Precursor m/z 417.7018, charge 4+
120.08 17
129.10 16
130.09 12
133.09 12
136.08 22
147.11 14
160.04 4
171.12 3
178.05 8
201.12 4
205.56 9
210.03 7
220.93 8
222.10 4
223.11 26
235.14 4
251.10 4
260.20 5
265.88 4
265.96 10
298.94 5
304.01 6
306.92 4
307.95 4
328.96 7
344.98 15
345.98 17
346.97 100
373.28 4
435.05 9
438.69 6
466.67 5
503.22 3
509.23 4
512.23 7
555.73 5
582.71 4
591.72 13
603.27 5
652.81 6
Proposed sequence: LSYVSTASGFEDLLK with a calcium ion in place of two protons (+37.947 Da); the site is not settled
Certainty: high
Protein: NACHT, LRR and PYD domains-containing protein 11 (NLRP11, P59045) | Protein positions: 669-683 | Protein's organism: Homo sapiens | Precursor neutral mass: 1666.778 Da
Annotation: 120.08 imm(F), 129.10 y1-H2O, 130.09 y1-NH3, 136.08 imm(Y), 147.11 y1, 201.12 b2, 260.20 y2, 373.28 y3, 509.23 y9 2+, 603.27 y11 2+, 652.81 y12 2+

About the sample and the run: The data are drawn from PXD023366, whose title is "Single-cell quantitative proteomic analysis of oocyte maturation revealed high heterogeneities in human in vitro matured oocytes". Organism: Homo sapiens. Conditions of this sample: material: oocyte (single cell); time: germinal vesicle stage; treatment: none (immature). Protease: trypsin. How were the spectra acquired? On Q Exactive HF, using HCD.